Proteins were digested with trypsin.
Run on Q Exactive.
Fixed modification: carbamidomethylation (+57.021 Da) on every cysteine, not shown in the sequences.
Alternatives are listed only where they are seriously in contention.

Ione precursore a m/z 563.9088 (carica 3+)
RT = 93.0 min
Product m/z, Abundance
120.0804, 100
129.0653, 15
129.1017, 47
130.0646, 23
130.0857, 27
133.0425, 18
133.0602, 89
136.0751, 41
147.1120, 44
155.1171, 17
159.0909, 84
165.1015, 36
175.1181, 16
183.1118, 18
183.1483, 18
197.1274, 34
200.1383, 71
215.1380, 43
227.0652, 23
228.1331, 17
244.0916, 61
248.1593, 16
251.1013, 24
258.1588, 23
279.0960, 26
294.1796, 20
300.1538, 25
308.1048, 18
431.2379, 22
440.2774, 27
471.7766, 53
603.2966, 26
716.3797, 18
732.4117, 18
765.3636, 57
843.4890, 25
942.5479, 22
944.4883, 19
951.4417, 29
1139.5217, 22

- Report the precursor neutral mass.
  By the relation M = (m/z − 1.00728) × 3, M is 1688.705 Da.

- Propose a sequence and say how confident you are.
  DQFCSTWGNYHFK
ID confidence: 0.99

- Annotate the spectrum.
  imm F = 120.0804, imm W = 159.0909, b2+ = 244.0916, y6+ = 765.3636, y1-H2O+ = 129.1017, y1+ = 147.1120, imm Y = 136.0751, y7+ = 951.4417, y1-NH3+ = 130.0857, b2-NH3+ = 227.0652, y3+ = 431.2379, y9+ = 1139.5217, y2+ = 294.1796, imm C(cam) = 133.0425

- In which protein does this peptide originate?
  VWFD domain-containing protein (A0A671WTC0), residues 1 to 13 (shared; other genes: 1).

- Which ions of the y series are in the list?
  y1, y2, y3, y6, y7 and y9.

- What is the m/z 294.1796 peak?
  m/z 294.1796 = y2+; the last 2 residues (FK), charge 1+.